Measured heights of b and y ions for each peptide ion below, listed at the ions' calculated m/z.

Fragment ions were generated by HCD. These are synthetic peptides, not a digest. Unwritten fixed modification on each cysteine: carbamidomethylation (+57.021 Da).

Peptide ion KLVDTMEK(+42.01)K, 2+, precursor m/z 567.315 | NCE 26
147.11(10) (y1)
242.19(15) (b2)
317.22(29) (y2)
341.25(12) (b3)
446.26(6) (y3)
456.28(20) (b4)
503.27(1) (y8++)
557.33(2) (b5)
577.30(8) (y4)
678.35(32) (y5)
688.37(4) (b6)
793.38(50) (y6)
817.41(20) (b7)
892.44(100) (y7)
987.52(14) (b8)
1005.53(66) (y8)

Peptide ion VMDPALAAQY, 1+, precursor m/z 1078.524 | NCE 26
310.14(6) (y2)
346.14(5) (b3)
381.18(3) (y3)
443.20(2) (b4)
452.21(5) (y4)
514.23(19) (b5)
565.30(13) (y5)
627.32(75) (b6)
698.35(100) (b7)
733.39(38) (y7)
769.39(82) (b8)
848.41(7) (y8)
897.45(37) (b9)

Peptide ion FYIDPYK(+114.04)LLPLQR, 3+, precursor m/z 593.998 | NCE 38
175.12(11) (y1)
257.16(8) (y4++)
303.18(4) (y2)
311.14(18) (b2)
416.26(6) (y3)
424.22(2) (b3)
491.31(2) (y7++)
513.31(100) (y4)
539.25(4) (b4)
572.85(2) (y8++)
621.37(7) (y9++)
626.40(21) (y5)
739.48(26) (y6)
799.37(2) (b6)
981.62(9) (y7)
1041.50(4) (b7)
1144.68(3) (y8)
1154.59(2) (b8)
1241.74(3) (y9)

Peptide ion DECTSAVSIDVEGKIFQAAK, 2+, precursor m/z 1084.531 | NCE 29
147.11(36) (y1)
218.15(21) (y2)
245.08(25) (b2)
289.19(25) (y3)
405.11(32) (b3)
506.16(21) (b4)
564.31(49) (y5)
664.22(31) (b6)
763.29(60) (b7)
788.44(27) (y15++)
831.96(26) (y16++)
862.51(44) (y8)
962.50(34) (y18++)
991.56(44) (y9)
1027.02(42) (y19++)
1090.63(40) (y10)
1205.65(76) (y11)
1318.74(26) (y12)
1405.77(100) (y13)

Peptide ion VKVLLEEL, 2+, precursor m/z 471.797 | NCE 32
132.10(100) (y1)
228.17(20) (b2)
261.14(15) (y2)
327.24(15) (b3)
390.19(4) (y3)
440.32(14) (b4)
553.41(13) (b5)
682.45(22) (b6)
811.49(14) (b7)
843.52(7) (y7)